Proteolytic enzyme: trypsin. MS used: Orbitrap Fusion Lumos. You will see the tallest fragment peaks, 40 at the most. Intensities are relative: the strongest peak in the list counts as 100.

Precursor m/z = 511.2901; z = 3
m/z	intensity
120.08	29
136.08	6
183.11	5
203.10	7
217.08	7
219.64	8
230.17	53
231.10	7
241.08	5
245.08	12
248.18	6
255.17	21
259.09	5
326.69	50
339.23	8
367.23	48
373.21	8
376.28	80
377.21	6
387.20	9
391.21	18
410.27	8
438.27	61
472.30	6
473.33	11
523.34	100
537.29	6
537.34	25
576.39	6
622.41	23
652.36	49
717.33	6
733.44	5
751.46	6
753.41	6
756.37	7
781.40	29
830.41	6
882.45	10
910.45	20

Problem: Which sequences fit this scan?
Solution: (tmt)-HAVDEEVFK(tmt) [99%]

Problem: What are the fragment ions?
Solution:
- y2, 523.34
- y1, 376.28
- b2, 438.27
- whole tag, 230.17
- b4++, 326.69
- b4, 652.36
- b1, 367.23
- imm. F, 120.08
- b5, 781.40
- b3, 537.34
- y3, 622.41
- b6, 910.45
- b5++, 391.21
- int(DE), 245.08
- a6, 882.45
- a1, 339.23
- a2, 410.27
- b2++, 219.64
- int(EE-CO), 231.10
- int(DE-CO), 217.08
- y4, 751.46
- a5, 753.41
- int(EE), 259.09
- int(EE-H2O), 241.08
- y4-H2O, 733.44

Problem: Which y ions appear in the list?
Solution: y1, y2, y3 and y4.